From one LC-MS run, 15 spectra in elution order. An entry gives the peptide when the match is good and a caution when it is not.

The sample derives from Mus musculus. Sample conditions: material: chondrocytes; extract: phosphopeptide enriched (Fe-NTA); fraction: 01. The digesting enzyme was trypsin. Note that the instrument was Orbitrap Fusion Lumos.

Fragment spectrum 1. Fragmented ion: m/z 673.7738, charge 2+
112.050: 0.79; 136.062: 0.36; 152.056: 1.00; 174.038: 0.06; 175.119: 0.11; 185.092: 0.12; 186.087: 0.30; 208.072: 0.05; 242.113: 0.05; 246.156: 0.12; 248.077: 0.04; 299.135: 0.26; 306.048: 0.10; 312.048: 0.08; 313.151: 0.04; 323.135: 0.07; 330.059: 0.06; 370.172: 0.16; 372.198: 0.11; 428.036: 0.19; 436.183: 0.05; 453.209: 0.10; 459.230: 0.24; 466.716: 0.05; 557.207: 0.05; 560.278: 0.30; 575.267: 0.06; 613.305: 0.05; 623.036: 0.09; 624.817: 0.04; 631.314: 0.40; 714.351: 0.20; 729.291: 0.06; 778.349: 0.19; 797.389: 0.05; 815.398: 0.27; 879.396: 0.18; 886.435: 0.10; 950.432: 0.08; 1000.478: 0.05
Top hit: (ac)-AANATM(ox)ATSGS(ph)AR, highly likely; alternatively (ac)-AANATM(ox)ATS(ph)GSAR, less likely
Positional isomers that this scan does not fully resolve.
Peak labels, taking the likeliest candidate: y1 = 175.119, b2 = 185.092, y2 = 246.156, b3 = 299.135, b4 = 370.172, y4-H3PO4 = 372.198, b5-H2O = 453.209, y5-H3PO4 = 459.230, y5 = 557.207, y6-H3PO4 = 560.278, y7-H3PO4 = 631.314, y7 = 729.291, y8-H3PO4 = 778.349, y9-H3PO4 = 879.396, y10-H3PO4 = 950.432

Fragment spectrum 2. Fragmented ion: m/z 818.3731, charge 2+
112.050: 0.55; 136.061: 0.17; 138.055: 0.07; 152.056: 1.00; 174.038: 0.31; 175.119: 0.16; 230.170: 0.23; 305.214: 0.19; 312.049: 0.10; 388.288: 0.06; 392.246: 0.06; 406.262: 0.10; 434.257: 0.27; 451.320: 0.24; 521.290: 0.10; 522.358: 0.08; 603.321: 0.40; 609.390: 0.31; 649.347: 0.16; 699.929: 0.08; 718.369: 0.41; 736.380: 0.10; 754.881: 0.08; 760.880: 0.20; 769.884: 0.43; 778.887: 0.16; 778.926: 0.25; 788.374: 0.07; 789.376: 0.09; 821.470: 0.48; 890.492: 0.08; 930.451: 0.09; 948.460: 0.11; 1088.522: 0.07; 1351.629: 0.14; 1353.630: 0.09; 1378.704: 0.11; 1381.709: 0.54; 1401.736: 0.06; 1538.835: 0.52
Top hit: (tmtpro)-STS(ph)STPGMGSPSR, less likely; alternatively (tmtpro)-STSST(ph)PGMGSPSR, less likely; alternatively (tmtpro)-STSS(ph)TPGMGSPSR, less likely; alternatively (tmtpro)-ST(ph)SSTPGMGSPSR, less likely
Positional isomers that this scan does not fully resolve.
Peak labels, taking the likeliest candidate: y1 = 175.119, intact tag = 305.214, b1 = 392.246, b4-H3PO4 = 649.347, y8 = 788.374

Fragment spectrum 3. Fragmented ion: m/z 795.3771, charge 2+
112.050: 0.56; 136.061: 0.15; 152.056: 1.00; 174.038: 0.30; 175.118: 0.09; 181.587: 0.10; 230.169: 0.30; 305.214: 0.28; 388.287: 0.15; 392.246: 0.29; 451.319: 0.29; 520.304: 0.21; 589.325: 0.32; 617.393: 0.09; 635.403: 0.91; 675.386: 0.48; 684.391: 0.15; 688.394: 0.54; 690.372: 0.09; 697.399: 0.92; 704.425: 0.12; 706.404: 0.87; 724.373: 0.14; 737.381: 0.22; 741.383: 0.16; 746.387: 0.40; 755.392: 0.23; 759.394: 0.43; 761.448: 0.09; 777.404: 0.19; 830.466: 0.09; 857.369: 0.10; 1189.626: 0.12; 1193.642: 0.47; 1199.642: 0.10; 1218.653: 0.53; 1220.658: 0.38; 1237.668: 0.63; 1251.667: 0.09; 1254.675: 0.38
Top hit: (tmtpro)-SQS(ph)TS(ph)PSK(tmtpro), more likely than not; alternatively (tmtpro)-SQST(ph)S(ph)PSK(tmtpro), less likely
Positional isomers that this scan does not fully resolve.
Peak labels, taking the likeliest candidate: intact tag = 305.214, b1 = 392.246, y1 = 451.319, b2 = 520.304, b3-H3PO4 = 589.325, y3-H2O = 617.393, y3 = 635.403, b4-H3PO4 = 690.372, y4-H3PO4 = 704.425, precursor-H3PO4(2+) = 746.387, b5-H3PO4 = 857.369

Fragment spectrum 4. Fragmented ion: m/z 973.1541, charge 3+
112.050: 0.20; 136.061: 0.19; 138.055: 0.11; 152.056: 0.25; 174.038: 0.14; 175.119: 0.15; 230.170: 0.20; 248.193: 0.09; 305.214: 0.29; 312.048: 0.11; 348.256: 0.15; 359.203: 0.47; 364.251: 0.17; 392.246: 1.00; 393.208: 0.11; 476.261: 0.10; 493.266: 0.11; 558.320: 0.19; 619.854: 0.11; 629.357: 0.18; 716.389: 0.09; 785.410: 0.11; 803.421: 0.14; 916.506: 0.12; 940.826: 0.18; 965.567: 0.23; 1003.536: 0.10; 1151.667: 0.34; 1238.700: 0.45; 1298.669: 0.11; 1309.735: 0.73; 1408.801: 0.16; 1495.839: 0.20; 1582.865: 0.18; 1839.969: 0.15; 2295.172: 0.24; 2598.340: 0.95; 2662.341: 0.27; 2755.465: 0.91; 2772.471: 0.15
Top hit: (tmtpro)-SPS(ph)ASSLSSM(ox)SSVASSVSSK(tmtpro)PSR, about even; alternatively (tmtpro)-SPSAS(ph)SLSSM(ox)SSVASSVSSK(tmtpro)PSR, less likely; alternatively (tmtpro)-SPSASS(ph)LSSM(ox)SSVASSVSSK(tmtpro)PSR, less likely
Positional isomers that this scan does not fully resolve.
Peak labels, taking the likeliest candidate: y1 = 175.119, intact tag = 305.214, y3 = 359.203, a1 = 364.251, b1 = 392.246, b3-H3PO4 = 558.320, y9(2+) = 619.854, b4-H3PO4 = 629.357, b5-H3PO4 = 716.389, b6-H3PO4 = 803.421, b7-H3PO4 = 916.506, y6 = 965.567, b8-H3PO4 = 1003.536, y8 = 1151.667, y9 = 1238.700, y10 = 1309.735, y11 = 1408.801, y12 = 1495.839, y13 = 1582.865, y16-CH4SO = 1839.969

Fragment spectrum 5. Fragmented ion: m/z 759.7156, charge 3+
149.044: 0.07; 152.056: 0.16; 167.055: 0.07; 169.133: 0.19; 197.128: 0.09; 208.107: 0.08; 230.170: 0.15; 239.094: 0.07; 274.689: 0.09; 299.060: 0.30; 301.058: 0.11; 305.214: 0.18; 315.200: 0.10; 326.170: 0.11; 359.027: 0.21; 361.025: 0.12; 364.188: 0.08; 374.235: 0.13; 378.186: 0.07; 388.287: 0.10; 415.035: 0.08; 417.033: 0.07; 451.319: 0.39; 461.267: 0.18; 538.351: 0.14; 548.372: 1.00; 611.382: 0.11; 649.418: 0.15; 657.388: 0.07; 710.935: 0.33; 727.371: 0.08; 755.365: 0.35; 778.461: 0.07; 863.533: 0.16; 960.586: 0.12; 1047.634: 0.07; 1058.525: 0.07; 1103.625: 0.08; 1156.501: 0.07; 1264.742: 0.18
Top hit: (tmtpro)-SS(ph)PVC(cam)STAPVETEPK(tmtpro), about even; alternatively (tmtpro)-S(ph)SPVC(cam)STAPVETEPK(tmtpro), about even
Positional isomers that this scan does not fully resolve.
Peak labels, taking the likeliest candidate: y2(2+) = 274.689, intact tag = 305.214, internal PVE = 326.170, y1 = 451.319, b2-H3PO4 = 461.267, y2 = 548.372, b4-H3PO4 = 657.388, a4 = 727.371, b4 = 755.365, y4 = 778.461, y7 = 1103.625, b8-H2O = 1156.501

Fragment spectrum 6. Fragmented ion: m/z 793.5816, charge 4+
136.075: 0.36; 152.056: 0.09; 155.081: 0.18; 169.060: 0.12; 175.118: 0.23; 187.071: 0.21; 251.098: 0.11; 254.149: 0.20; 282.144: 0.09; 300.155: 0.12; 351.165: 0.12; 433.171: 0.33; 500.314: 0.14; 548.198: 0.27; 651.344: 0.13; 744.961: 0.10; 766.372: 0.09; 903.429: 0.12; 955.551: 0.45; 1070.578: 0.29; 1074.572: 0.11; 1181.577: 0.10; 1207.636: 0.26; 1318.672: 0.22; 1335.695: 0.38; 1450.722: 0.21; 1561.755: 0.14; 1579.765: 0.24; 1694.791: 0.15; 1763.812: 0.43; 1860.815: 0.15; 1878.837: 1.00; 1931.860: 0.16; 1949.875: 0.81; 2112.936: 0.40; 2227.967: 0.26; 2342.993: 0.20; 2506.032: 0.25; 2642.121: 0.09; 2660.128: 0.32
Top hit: (tmtpro)-EGINPGY(ph)DDYADSDEDQHDAYLER, less likely; alternatively (tmtpro)-EGINPGYDDY(ph)ADSDEDQHDAYLER, less likely; alternatively (tmtpro)-EGINPGYDDYADS(ph)DEDQHDAYLER, less likely
Positional isomers that this scan does not fully resolve.
Peak labels, taking the likeliest candidate: immonium Y = 136.075, y1 = 175.118, y4-NH3(2+) = 282.144, y5 = 651.344, y6 = 766.372, y7 = 903.429

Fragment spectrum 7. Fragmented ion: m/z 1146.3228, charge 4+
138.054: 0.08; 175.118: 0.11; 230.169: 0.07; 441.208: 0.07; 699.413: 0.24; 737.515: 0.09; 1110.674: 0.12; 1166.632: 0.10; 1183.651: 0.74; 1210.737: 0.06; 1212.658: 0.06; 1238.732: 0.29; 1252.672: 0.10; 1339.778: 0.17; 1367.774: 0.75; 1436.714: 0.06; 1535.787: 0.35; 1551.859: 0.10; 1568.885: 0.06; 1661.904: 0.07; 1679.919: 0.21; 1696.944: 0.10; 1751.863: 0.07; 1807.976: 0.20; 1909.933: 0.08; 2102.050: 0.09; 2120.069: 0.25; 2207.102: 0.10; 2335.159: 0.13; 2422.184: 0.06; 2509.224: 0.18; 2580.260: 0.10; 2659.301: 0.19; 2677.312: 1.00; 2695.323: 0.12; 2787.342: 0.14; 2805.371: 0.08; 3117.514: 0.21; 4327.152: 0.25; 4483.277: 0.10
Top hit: (tmtpro)-K(tmtpro)ANSTQEPSQQPASSGASPLSASEGPES(ph)PGSSRPSVAGLR, highly likely
Peak labels: y1 = 175.118, internal PSQQ = 441.208, y7 = 699.413, b1 = 737.515, b5 = 1110.674, y12-NH3 = 1166.632, y12 = 1183.651, a6 = 1210.737, b6 = 1238.732, y13-H3PO4 = 1252.672, a7 = 1339.778, b7 = 1367.774, y16-H3PO4 = 1535.787, b9 = 1551.859, b10-H2O = 1661.904, b10 = 1679.919, y18-H3PO4 = 1751.863, b11 = 1807.976, y20-H3PO4 = 1909.933, y22-H3PO4 = 2120.069, y23-H3PO4 = 2207.102, y25-H3PO4 = 2335.159, y26-H3PO4 = 2422.184, y27-H3PO4 = 2509.224, y28-H3PO4 = 2580.260, y29-H3PO4 = 2677.312, y30-H3PO4 = 2805.371, y33-H3PO4 = 3117.514

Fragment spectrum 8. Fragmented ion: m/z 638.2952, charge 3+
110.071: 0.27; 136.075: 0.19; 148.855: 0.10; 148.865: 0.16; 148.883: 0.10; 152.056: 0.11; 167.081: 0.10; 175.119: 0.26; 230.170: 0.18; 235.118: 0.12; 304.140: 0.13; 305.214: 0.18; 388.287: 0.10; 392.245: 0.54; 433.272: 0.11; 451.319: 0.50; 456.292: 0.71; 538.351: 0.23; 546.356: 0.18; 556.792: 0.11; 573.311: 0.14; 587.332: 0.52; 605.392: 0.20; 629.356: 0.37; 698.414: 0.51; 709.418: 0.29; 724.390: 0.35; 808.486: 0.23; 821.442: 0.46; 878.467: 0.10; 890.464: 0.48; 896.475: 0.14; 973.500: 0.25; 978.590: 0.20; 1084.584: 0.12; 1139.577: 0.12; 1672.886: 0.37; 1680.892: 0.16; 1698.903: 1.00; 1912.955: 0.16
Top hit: (tmtpro)-SPAS(ph)PTS(ph)PHMPALR, almost certain
Peak labels: immonium H = 110.071, y1 = 175.119, intact tag = 305.214, b1 = 392.245, y4 = 456.292, y5 = 587.332, b4-H3PO4 = 629.356, y6 = 724.390, y7 = 821.442, y8-H3PO4 = 890.464

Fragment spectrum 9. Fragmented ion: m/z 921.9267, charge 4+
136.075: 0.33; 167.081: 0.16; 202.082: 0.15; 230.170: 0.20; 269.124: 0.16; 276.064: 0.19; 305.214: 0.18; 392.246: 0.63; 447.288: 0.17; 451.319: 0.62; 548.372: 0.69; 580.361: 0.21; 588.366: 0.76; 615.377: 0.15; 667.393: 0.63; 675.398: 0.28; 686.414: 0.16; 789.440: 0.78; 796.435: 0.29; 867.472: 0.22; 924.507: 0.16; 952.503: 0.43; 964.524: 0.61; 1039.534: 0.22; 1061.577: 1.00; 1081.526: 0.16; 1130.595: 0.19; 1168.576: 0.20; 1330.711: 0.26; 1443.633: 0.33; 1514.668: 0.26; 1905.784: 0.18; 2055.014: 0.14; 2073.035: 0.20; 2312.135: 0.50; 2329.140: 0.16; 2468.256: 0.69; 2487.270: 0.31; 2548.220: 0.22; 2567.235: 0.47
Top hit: (tmtpro)-SPVSNYSEC(cam)DAPGNSNSSVSIS(ph)PPAESEK(tmtpro), highly likely
Peak labels: immonium Y = 136.075, internal SN = 202.082, internal PGN = 269.124, internal C(cam)D = 276.064, intact tag = 305.214, b1 = 392.246, y1 = 451.319, y2 = 580.361, b3 = 588.366, y3 = 667.393, b4 = 675.398, b5 = 789.440, y4 = 796.435, y5 = 867.472, a6 = 924.507, b6 = 952.503, y6 = 964.524, b7 = 1039.534, y7 = 1061.577, y8-H3PO4 = 1130.595, b8 = 1168.576, y10-H3PO4 = 1330.711, b10 = 1443.633, b11 = 1514.668, y18-H3PO4 = 2073.035

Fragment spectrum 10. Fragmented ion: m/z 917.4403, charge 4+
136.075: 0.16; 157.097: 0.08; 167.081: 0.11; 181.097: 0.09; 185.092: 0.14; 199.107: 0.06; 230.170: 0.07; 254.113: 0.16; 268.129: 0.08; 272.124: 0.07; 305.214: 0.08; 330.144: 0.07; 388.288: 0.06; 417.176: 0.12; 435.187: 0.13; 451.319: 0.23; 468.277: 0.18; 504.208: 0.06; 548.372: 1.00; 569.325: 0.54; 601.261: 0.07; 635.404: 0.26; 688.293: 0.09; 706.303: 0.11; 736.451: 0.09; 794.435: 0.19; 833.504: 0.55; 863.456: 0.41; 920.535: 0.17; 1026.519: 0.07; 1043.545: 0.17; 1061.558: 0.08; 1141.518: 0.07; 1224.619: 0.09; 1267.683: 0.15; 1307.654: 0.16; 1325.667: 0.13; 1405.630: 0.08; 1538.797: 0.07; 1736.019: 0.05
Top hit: (tmtpro)-YTPQS(ph)PTYTPSSPSYSPSSPSYSPTSPK(tmtpro), almost certain
Peak labels: immonium Y = 136.075, internal PS-CO = 157.097, internal PS-H2O = 167.081, internal TP-H2O = 181.097, internal PS = 185.092, internal TP = 199.107, internal PSS-H2O = 254.113, internal PSS = 272.124, intact tag = 305.214, internal SPSY = 435.187, y1 = 451.319, b1 = 468.277, y2 = 548.372, b2 = 569.325, y3 = 635.404, y4 = 736.451, b4 = 794.435, y5 = 833.504, b5-H3PO4 = 863.456, y6 = 920.535, b7-H3PO4 = 1061.558, b7-H2O = 1141.518, b8-H3PO4 = 1224.619, y9 = 1267.683, b9-H3PO4 = 1325.667, b9-H2O = 1405.630, y12 = 1538.797

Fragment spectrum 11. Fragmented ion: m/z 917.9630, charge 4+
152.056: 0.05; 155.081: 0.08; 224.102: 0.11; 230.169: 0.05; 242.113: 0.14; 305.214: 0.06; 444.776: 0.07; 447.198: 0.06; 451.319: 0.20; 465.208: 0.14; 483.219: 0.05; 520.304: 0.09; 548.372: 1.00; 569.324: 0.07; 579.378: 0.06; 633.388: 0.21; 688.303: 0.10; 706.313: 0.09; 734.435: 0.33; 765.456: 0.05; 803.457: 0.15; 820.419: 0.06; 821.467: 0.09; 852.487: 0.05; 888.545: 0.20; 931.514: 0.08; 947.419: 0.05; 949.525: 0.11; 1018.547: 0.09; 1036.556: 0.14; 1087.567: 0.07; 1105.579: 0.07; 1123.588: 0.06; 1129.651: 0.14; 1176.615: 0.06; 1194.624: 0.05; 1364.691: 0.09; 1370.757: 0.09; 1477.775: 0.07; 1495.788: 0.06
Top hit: (tmtpro)-TNLTSQSSATSLPGS(ph)PGSPGSPGSPGSPGSVPK(tmtpro), less likely; alternatively (tmtpro)-TNLTSQSSATSLPGSPGS(ph)PGSPGSPGSPGSVPK(tmtpro), less likely; alternatively (tmtpro)-TNLTSQSSATSLPGSPGSPGS(ph)PGSPGSPGSVPK(tmtpro), less likely
Positional isomers that this scan does not fully resolve.
Peak labels, taking the likeliest candidate: internal PG = 155.081, internal PGS-H2O = 224.102, internal PGS = 242.113, intact tag = 305.214, y6(2+) = 444.776, y1 = 451.319, internal PGSPGS = 483.219, b2 = 520.304, y2 = 548.372, b3 = 633.388, b4 = 734.435, b5-H2O = 803.457, b5 = 821.467, y6 = 888.545, b6-H2O = 931.514, b6 = 949.525, b7-H2O = 1018.547, b7 = 1036.556, b8-H2O = 1105.579, b8 = 1123.588, y9 = 1129.651, b9-H2O = 1176.615, b9 = 1194.624, b11-H2O = 1364.691, y12 = 1370.757, b12-H2O = 1477.775, b12 = 1495.788

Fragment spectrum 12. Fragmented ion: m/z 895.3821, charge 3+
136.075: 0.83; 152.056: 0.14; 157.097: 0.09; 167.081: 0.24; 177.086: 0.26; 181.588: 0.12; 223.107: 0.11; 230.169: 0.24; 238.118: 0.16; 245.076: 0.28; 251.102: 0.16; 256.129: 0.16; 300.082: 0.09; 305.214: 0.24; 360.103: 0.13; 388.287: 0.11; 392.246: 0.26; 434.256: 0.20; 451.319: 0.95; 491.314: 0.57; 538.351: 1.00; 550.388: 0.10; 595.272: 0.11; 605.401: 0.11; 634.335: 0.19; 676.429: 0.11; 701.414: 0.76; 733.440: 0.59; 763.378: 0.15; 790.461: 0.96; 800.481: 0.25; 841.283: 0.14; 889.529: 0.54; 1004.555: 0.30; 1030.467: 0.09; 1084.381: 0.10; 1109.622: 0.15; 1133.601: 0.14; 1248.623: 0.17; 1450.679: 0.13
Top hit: (tmtpro)-SVIEGVDEDSDLS(ph)DDEPSAYSA, highly likely; alternatively (tmtpro)-SVIEGVDEDSDLSDDEPS(ph)AYSA, less likely
Positional isomers that this scan does not fully resolve.
Peak labels, taking the likeliest candidate: immonium Y = 136.075, internal GV = 157.097, y2 = 177.086, internal YS-CO = 223.107, internal PSA-H2O = 238.118, internal DE = 245.076, internal YS = 251.102, internal PSA = 256.129, intact tag = 305.214, internal DED = 360.103, b1 = 392.246, b2 = 491.314, y6 = 595.272, b4 = 733.440, b5 = 790.461, b6 = 889.529, b7 = 1004.555, b8 = 1133.601, b9 = 1248.623, b11 = 1450.679

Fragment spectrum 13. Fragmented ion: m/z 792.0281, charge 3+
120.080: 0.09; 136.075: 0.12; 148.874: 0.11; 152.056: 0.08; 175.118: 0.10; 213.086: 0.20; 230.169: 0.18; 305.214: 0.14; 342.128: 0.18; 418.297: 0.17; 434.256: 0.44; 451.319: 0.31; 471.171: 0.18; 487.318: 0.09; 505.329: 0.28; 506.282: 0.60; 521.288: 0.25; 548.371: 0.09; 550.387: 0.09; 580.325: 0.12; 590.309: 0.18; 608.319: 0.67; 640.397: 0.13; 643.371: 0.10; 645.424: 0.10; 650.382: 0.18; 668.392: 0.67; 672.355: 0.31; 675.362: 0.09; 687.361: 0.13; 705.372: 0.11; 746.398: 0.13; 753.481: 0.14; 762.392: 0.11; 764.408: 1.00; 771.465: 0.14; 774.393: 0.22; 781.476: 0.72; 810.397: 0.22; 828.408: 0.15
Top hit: (tmtpro)-ISYIPDEEVSS(ph)PS(ph)PPHR, more likely than not; alternatively (tmtpro)-ISYIPDEEVS(ph)SPS(ph)PPHR, less likely
Positional isomers that this scan does not fully resolve.
Peak labels, taking the likeliest candidate: immonium Y = 136.075, y1 = 175.118, intact tag = 305.214, internal PDE = 342.128, b1 = 418.297, internal PDEE = 471.171, b2-H2O = 487.318, b2 = 505.329, y4 = 506.282, a3 = 640.397, b3-H2O = 650.382, b3 = 668.392, y6-H3PO4 = 672.355, a4 = 753.481, b4 = 781.476

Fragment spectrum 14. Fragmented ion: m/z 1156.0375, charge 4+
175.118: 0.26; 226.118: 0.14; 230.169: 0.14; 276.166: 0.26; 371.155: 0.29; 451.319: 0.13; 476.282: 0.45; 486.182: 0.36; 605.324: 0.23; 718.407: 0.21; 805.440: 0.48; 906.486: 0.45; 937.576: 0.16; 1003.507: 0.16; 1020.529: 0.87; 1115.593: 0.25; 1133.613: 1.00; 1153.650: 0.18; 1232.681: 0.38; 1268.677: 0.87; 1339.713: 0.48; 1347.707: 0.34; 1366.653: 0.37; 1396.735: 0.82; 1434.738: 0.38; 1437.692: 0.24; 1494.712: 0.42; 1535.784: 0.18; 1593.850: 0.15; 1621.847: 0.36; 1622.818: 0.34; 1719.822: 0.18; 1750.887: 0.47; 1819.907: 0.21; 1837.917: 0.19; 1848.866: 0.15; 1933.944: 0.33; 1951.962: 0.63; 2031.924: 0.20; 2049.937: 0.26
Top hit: (tmtpro)-K(tmtpro)SMS(ph)EDAGPQESNPSADDFTSESTSDVLNTSLETVTR, about even; alternatively (tmtpro)-K(tmtpro)S(ph)MSEDAGPQESNPSADDFTSESTSDVLNTSLETVTR, about even
Positional isomers that this scan does not fully resolve.
Peak labels, taking the likeliest candidate: y1 = 175.118, internal PQ = 226.118, y2 = 276.166, internal PSAD = 371.155, y4 = 476.282, internal PSADD = 486.182, y5 = 605.324, y6 = 718.407, y7 = 805.440, y8 = 906.486, b3-H2O = 937.576, y9-NH3 = 1003.507, y9 = 1020.529, y10-H2O = 1115.593, y10 = 1133.613, b5-H3PO4 = 1153.650, y11 = 1232.681, b6-H3PO4 = 1268.677, b7-H3PO4 = 1339.713, y12 = 1347.707, b6 = 1366.653, b8-H3PO4 = 1396.735, y13 = 1434.738, b7 = 1437.692, b8 = 1494.712, y14 = 1535.784, b10-H3PO4 = 1621.847, y15 = 1622.818, b10 = 1719.822, b11-H3PO4 = 1750.887, b12-H3PO4 = 1837.917, b11 = 1848.866, b13-H3PO4 = 1951.962, b13-H2O = 2031.924, b13 = 2049.937

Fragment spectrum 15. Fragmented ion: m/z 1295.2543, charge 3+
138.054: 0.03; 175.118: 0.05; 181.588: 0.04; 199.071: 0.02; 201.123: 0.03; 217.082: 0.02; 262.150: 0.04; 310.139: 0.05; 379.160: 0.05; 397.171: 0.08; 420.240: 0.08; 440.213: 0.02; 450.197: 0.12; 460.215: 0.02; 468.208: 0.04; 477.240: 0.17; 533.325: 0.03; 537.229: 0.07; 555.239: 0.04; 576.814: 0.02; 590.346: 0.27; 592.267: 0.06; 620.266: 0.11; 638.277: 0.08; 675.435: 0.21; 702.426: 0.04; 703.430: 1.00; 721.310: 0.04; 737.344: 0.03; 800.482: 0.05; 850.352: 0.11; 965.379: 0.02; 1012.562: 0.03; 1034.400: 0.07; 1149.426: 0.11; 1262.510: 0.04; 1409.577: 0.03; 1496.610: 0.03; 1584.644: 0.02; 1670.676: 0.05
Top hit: (tmtpro)-DLGLPPDSASTVLSSELESSSFIDS(ph)DEEDNTSR, almost certain
Peak labels: y1 = 175.118, internal SE-H2O = 199.071, internal TV = 201.123, internal SE = 217.082, y2 = 262.150, internal PPD = 310.139, internal PPDS = 397.171, b1 = 420.240, y4-NH3 = 460.215, internal PPDSA = 468.208, y4 = 477.240, b2 = 533.325, internal PPDSAS = 555.239, b3 = 590.346, y5 = 592.267, a4 = 675.435, b4 = 703.430, y6 = 721.310, b5 = 800.482, y7 = 850.352, y8 = 965.379, b7 = 1012.562, y9-H3PO4 = 1034.400, y10-H3PO4 = 1149.426, y11-H3PO4 = 1262.510, y12-H3PO4 = 1409.577, y13-H3PO4 = 1496.610, y15-H3PO4 = 1670.676